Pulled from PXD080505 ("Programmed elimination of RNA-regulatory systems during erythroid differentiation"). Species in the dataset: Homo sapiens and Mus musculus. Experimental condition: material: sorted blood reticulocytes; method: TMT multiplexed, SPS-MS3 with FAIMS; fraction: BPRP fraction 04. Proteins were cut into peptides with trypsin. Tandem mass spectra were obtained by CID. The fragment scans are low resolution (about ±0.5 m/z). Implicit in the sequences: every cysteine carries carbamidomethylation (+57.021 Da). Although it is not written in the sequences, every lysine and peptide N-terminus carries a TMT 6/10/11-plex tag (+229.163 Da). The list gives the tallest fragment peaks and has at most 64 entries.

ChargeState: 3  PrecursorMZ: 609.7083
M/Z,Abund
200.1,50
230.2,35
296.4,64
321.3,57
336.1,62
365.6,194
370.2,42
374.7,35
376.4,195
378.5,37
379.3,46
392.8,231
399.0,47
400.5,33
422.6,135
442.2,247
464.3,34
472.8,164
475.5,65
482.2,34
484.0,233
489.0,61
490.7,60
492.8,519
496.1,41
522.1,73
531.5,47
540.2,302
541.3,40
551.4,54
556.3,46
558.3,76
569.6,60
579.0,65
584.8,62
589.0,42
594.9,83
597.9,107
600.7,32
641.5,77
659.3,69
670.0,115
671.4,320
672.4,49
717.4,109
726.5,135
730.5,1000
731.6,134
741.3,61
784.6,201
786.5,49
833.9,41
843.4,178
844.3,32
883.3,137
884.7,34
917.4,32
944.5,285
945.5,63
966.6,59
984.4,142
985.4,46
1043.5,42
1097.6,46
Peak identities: y5^2 = 365.6 | y1 = 376.4 | b5^2 = 392.8 | y6^2 = 422.6 | b6^2 = 442.2 | y7^2 = 472.8 | b7-H2O^2 = 484.0 | b7^2 = 492.8 | b8-H2O^2 or b3-NH3 = 540.2 | y3 = 558.3 | y9^2 = 579.0 | b9^2 = 584.8 | y4 = 659.3 | b11^2 = 670.0 | b4 = 671.4 | b4 13C = 672.4 | b12-H2O^2 = 717.4 | b12^2 or y12-H2O^2 = 726.5 | y5 = 730.5 | y5 13C = 731.6 | b5 = 784.6 | y6 = 843.4 | y6 13C = 844.3 | b6 = 883.3 | y7 = 944.5 | y7 13C = 945.5 | b7 = 984.4 | b7 13C = 985.4 | y8 = 1043.5 | b8 = 1097.6
ID: QAQNIVTLATS[-18.0106]IK [75%]; alternatively QAQNIVTLAT[-18.0106]SIK [10%]
Localization is not certain.
Observed mass: 1826.103 Da